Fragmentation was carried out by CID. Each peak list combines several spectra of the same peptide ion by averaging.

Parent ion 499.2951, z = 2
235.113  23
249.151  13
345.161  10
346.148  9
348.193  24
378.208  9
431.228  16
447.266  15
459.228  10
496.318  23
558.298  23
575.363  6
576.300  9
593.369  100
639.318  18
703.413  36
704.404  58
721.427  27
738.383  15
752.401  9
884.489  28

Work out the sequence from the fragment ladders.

Neutral precursor mass: 996.576 Da, from m/z 499.2951 at charge 2+.

The y ions, taken from the C-terminus, build up from water plus a proton (19.018):
y? 496.318: +477.300 = a stretch that the mass alone does not identify
y? 593.369: +97.051 = P
y? 721.427: +128.058 = Q
y? 884.489: +163.062 = Y
From the final y ion to the full peptide (MH+): 113.09 = L/I

b ladder, read from the N-terminal end, beginning with a proton (1.007):
b? 639.318: +638.311 = a stretch that the mass alone does not identify
b? 752.401: +113.083 = L/I
From the last b ion to the whole peptide (MH+, less water): 227.17 = possibly K + V (order not shown)

The complement of y 496.318 lies 137.05 from b 639.318: H

Sequence with mass gaps: LYQPHL<gap 227.17>. Mass does not tell L from I, so L stands for either.

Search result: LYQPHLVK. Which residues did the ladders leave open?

- VK: calculated 227.163, observed 227.17
Calculated mass 996.576 Da; observed 996.576 Da.

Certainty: confident, 99%
Fragment assignments: 496.318 y_4 | 593.369 y_5 | 721.427 y_6 | 884.489 y_7 | 639.318 b_5 | 752.401 b_6 | 704.404 y_6-NH3 | 235.113 int PH | 348.193 int PHL | 447.266 int PHLV